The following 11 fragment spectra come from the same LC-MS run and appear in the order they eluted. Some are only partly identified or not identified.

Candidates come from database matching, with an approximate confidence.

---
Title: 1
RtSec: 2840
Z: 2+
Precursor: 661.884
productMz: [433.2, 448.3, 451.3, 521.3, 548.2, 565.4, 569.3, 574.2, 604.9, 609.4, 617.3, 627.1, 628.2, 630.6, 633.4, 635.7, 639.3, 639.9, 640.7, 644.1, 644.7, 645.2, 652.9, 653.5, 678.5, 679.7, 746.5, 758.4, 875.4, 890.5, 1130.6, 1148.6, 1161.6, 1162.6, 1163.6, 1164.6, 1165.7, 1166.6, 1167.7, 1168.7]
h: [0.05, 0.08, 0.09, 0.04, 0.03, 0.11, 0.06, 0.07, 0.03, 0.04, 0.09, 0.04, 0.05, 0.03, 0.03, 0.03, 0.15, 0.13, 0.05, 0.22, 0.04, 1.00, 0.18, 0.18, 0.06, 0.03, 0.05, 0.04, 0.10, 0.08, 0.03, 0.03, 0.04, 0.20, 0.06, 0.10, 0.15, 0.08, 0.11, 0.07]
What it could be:
1. [TMTpro]-QTVIETTAR (0.90)
Chemical formula: C50[13C]7H100N14[15N]2O19; Theoretical neutral mass: 1321.7526 Da; Matched intensity: 15%; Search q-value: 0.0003; Taxon: Streptomyces formicae
Labelled peaks: b(1) = 433.2, y(4) = 448.3, b(3) = 633.4, precursor-H2O(2+) = 652.9, b(4) = 746.5, b(5) = 875.4, y(8) = 890.5, b(8)-H2O = 1130.6, b(8) = 1148.6

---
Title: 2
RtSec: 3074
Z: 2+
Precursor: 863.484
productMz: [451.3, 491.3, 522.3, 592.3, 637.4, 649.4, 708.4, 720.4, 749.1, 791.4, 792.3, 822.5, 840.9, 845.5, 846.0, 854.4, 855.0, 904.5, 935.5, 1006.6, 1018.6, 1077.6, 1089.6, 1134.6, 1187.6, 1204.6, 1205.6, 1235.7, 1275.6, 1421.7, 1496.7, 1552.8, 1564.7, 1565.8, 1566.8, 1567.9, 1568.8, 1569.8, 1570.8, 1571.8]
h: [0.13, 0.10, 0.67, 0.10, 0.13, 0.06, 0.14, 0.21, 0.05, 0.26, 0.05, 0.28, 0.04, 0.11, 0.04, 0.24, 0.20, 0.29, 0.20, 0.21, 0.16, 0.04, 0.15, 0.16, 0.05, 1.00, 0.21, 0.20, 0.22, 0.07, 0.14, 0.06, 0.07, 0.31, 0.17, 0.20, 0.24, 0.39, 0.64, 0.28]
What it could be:
1. [TMTpro]-GETGAALNADAK[TMTpro] (0.99)
Chemical formula: C61[13C]14H126N16[15N]4O25; Theoretical neutral mass: 1724.9554 Da; Matched intensity: 64%; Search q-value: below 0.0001; Taxon: Streptomyces formicae
Labelled peaks: y(1) = 451.3, b(2) = 491.3, y(2) = 522.3, b(3) = 592.3, y(3) = 637.4, b(4) = 649.4, y(4) = 708.4, b(5) = 720.4, b(6) = 791.4, b(6) iso1 = 792.3, y(5) = 822.5, precursor-H2O(2+) = 854.4, b(7) = 904.5, y(6) = 935.5, y(7) = 1006.6, b(8) = 1018.6, y(8) = 1077.6, b(9) = 1089.6, y(9) = 1134.6, b(10)-NH3 = 1187.6, b(10) = 1204.6, b(10) iso1 = 1205.6, y(10) = 1235.7, b(11) = 1275.6

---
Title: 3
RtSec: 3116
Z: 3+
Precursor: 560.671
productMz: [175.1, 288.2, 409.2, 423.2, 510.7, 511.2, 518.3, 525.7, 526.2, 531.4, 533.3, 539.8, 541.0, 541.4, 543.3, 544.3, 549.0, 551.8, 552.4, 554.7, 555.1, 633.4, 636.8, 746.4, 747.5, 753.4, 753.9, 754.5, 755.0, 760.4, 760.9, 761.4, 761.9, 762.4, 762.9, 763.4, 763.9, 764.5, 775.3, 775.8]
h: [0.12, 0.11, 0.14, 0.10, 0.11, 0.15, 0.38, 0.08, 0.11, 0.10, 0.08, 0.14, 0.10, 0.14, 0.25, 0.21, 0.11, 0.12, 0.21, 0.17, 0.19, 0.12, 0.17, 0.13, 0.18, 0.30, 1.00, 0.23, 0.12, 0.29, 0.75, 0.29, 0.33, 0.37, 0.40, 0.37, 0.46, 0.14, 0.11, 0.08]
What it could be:
1. [TMTpro]-AVSALVAAQRPHR (0.90)
Chemical formula: C67[13C]7H127N23[15N]2O19; Theoretical neutral mass: 1678.9916 Da; Matched intensity: 22%; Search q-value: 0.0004; Taxon: Streptomyces formicae
Labelled peaks: y(1) = 175.1, y(3) = 409.2, b(6)(2+) = 423.2, precursor-H2O(3+) = 554.7, b(4) = 633.4, b(10)(2+) = 636.8, b(5) = 746.4, b(12)(2+) = 753.9

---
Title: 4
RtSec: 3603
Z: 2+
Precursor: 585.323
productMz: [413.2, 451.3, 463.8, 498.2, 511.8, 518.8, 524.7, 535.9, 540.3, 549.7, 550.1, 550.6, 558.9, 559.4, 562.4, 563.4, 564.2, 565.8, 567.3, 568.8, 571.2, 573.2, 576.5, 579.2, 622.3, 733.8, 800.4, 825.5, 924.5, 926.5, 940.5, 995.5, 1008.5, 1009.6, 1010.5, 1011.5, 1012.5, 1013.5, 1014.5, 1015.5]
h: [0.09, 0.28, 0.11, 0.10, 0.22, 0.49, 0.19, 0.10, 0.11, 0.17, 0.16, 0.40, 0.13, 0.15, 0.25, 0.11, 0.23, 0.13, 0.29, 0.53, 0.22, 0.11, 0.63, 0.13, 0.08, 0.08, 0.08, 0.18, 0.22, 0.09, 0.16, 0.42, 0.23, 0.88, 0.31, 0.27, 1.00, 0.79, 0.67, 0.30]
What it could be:
1. [TMTpro]-GWGYGVAR (0.90)
Chemical formula: C48[13C]7H81N13[15N]2O13; Theoretical neutral mass: 1168.6314 Da; Matched intensity: 14%; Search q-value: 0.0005; Taxon: Streptomyces formicae
Labelled peaks: precursor-H2O(2+) = 576.5, y(6) = 622.3, b(5) = 825.5, b(6) = 924.5, b(7) = 995.5

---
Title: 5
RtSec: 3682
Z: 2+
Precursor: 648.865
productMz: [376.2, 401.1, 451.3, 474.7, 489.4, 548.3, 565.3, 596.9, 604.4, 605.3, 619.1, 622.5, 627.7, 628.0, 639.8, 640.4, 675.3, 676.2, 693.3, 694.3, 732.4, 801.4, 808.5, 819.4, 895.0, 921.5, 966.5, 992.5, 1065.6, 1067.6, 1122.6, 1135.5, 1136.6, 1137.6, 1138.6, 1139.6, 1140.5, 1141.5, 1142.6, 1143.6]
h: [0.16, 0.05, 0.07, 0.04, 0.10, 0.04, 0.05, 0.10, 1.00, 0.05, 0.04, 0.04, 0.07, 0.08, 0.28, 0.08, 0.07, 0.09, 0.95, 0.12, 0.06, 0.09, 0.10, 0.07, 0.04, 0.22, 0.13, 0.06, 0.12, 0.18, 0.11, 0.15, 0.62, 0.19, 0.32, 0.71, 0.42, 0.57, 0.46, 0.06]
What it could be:
1. [TMTpro]-ALDQSFVGR (0.99)
Chemical formula: C51[13C]7H94N14[15N]2O17; Theoretical neutral mass: 1295.7158 Da; Matched intensity: 45%; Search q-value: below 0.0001
Labelled peaks: b(1) = 376.2, b(2) = 489.4, y(5)-NH3 = 548.3, y(5) = 565.3, b(3) = 604.4, b(3) iso1 = 605.3, precursor-H2O(2+) = 639.8, y(6)-H2O = 675.3, y(6) = 693.3, y(6) iso1 = 694.3, b(4) = 732.4, b(5)-H2O = 801.4, y(7) = 808.5, b(5) = 819.4, y(8) = 921.5, b(6) = 966.5, b(7) = 1065.6, b(8) = 1122.6

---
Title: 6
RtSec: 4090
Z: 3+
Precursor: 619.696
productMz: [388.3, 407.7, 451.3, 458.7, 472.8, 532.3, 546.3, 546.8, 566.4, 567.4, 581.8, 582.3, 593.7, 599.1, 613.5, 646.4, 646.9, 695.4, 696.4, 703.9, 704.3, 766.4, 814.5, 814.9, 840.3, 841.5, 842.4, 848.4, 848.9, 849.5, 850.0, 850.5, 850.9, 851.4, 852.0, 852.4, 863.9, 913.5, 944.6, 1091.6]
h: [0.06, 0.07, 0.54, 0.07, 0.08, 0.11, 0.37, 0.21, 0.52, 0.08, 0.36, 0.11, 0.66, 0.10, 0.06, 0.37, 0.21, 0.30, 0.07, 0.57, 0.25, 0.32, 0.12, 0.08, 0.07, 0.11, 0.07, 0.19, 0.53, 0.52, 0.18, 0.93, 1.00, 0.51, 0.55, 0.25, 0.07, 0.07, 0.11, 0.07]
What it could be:
1. [TMTpro]-RIEAGLFAEDK[TMTpro] (0.99)
Chemical formula: C71[13C]14H139N17[15N]4O24; Theoretical neutral mass: 1856.0653 Da; Matched intensity: 36%; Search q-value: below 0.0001; Taxon: Streptomyces formicae
Labelled peaks: y(1) = 451.3, b(6)(2+) = 472.8, b(7)(2+) = 546.3, y(2) = 566.4, y(2) iso1 = 567.4, b(8)(2+) = 581.8, b(9)(2+) = 646.4, y(3) = 695.4, y(3) iso1 = 696.4, b(10)(2+) = 703.9, y(4) = 766.4, b(5)-NH3 = 814.5, y(5) = 913.5, b(6) = 944.6, b(7) = 1091.6

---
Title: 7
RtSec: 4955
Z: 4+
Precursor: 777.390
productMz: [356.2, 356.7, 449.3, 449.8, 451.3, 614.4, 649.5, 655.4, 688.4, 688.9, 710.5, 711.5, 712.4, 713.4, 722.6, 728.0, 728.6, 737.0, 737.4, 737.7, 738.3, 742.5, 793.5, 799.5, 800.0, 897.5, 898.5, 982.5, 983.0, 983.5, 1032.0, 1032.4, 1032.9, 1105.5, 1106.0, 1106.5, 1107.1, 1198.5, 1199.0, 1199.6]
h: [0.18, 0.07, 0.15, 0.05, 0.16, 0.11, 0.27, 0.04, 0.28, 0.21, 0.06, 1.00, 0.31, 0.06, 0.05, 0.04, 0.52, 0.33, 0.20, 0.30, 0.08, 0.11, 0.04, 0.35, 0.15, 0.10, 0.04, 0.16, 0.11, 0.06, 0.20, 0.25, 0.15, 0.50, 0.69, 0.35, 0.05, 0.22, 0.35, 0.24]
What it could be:
1. [TMTpro]-VQFASGANHTEDDGTEVFWPYK[TMTpro] (0.90)
Chemical formula: C129[13C]14H206N30[15N]4O43; Theoretical neutral mass: 3105.5329 Da; Matched intensity: 44%; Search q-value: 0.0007; Taxon: Streptomyces formicae
Labelled peaks: y(3)(2+) = 356.2, y(4)(2+) = 449.3, y(1) = 451.3, y(2) = 614.4, y(3) = 711.5, y(3) iso1 = 712.4, a(4) = 722.6, y(4) = 897.5, y(4) iso1 = 898.5, b(16)(2+) = 982.5, b(17)(2+) = 1032.4, b(18)(2+) = 1106.0, b(19)(2+) = 1199.0, b(9)-NH3 = 1199.6

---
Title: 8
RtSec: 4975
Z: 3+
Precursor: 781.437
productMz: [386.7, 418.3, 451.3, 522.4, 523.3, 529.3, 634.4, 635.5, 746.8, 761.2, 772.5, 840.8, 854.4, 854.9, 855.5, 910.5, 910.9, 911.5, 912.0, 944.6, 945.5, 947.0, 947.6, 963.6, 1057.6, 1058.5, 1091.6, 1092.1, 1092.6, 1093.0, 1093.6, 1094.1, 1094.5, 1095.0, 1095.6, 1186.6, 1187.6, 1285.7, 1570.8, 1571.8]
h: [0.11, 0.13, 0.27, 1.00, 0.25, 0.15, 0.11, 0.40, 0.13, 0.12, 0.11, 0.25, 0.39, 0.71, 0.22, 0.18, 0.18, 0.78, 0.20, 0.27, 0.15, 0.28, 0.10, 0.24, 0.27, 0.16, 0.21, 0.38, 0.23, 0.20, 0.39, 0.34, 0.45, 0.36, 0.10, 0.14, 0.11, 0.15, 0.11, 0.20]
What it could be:
1. [TMTpro]-LYSNAGFEVLGDHIAK[TMTpro] (0.99)
Chemical formula: C95[13C]14H170N22[15N]4O30; Theoretical neutral mass: 2341.2927 Da; Matched intensity: 50%; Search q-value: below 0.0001; Taxon: Streptomyces formicae
Labelled peaks: b(1) = 418.3, y(1) = 451.3, y(2) = 522.4, y(2) iso1 = 523.3, y(7)(2+) or b(7)(2+) = 529.3, b(9)-H2O(2+) or y(9)-H2O(2+) = 634.4, y(3) = 635.5, y(4) = 772.5, b(13)(2+) = 854.4, b(6) = 910.5, b(14)(2+) = 911.5, y(6) = 944.6, y(6) iso1 = 945.5, b(15)(2+) = 947.0, b(7) or y(7) = 1057.6, b(8) = 1186.6, b(8) iso1 = 1187.6, y(9) or b(9) = 1285.7, b(12) = 1570.8

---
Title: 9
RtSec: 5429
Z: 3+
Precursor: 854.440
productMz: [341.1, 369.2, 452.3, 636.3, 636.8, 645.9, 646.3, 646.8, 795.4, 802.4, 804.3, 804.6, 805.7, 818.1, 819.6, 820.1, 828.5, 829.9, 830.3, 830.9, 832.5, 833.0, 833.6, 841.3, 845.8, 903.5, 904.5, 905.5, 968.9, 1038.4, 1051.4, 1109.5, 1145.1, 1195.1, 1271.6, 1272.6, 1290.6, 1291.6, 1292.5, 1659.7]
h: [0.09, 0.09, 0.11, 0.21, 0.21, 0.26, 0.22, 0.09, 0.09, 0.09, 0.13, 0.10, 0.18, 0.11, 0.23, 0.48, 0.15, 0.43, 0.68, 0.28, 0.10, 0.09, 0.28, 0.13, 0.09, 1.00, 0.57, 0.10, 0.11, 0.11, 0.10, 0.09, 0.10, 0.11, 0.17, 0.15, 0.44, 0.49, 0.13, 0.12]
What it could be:
1. [TMTpro]-EADALVPDGVPDEVYEAAAAVR (0.60)
Labelled peaks: b(6)(2+) = 452.3, y(12)-H2O(2+) or b(10)(2+) = 636.8, y(12)(2+) = 645.9, b(5) = 804.3, y(16)(2+) = 830.3, y(8)-H2O = 832.5, b(6) = 903.5, b(6) iso1 = 904.5, b(17)(2+) = 1038.4, b(19)(2+) = 1109.5, b(20)(2+) = 1145.1, b(10) = 1271.6, b(10) iso1 = 1272.6, y(12) = 1290.6

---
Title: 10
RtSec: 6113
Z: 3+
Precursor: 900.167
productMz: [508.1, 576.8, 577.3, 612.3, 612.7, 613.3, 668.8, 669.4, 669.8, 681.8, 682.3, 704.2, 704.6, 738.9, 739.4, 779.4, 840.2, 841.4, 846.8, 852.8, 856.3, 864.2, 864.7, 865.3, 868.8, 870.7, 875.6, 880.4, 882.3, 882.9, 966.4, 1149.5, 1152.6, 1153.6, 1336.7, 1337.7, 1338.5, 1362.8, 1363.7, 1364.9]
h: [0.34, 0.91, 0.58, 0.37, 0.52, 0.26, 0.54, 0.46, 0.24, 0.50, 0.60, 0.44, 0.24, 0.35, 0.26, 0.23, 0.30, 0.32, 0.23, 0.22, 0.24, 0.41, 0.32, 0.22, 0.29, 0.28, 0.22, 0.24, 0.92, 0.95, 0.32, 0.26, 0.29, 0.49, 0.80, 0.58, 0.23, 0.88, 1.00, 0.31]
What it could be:
1. [TMTpro]-YAAEVGAWALPLPTIDPQVVQR (0.90)
Chemical formula: C119[13C]7H197N29[15N]2O34; Theoretical neutral mass: 2697.4815 Da; Matched intensity: 35%; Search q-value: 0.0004; Taxon: Streptomyces formicae
Labelled peaks: y(10)(2+) or b(8)(2+) = 576.8, y(5)-NH3 or b(9)(2+) = 612.3, y(12)(2+) = 682.3, y(13)(2+) = 738.9, b(4) = 739.4, y(7) = 841.4, b(7) = 966.4, b(19)(2+) = 1149.5, y(10) or b(8) = 1152.6, b(10) = 1336.7, b(10) iso1 = 1337.7, y(12) = 1362.8

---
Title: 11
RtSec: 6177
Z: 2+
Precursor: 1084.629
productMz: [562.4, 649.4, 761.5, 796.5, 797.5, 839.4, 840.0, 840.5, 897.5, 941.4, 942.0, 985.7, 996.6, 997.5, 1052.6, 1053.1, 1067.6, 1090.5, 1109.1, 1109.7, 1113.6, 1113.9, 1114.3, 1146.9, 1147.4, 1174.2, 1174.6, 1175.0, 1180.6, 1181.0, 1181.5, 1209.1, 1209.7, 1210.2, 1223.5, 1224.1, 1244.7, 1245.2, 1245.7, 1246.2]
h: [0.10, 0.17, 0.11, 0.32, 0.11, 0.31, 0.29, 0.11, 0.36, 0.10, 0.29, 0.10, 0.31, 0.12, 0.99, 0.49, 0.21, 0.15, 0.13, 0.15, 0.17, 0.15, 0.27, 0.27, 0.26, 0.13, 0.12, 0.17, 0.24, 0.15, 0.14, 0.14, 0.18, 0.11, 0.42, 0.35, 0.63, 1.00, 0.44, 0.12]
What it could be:
1. [TMTpro]-DILDNM[Oxidation]VLQLLEK[TMTpro] (0.60)
Labelled peaks: y(2)-H2O = 562.4, b(4) = 761.5, y(7) = 1146.9

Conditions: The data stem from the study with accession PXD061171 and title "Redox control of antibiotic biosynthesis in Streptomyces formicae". The origin of the sample is Streptomyces formicae. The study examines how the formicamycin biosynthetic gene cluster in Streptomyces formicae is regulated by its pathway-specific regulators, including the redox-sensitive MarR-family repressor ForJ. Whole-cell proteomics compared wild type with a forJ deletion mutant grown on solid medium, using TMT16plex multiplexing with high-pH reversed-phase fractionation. Experimental condition: material: whole-cell biomass; medium: SFM agar; time: 5 days growth. Proteins were proteolysed with trypsin. Fragment spectra were generated by CID and measured on Orbitrap Eclipse. Fragment tolerance: 0.5 m/z.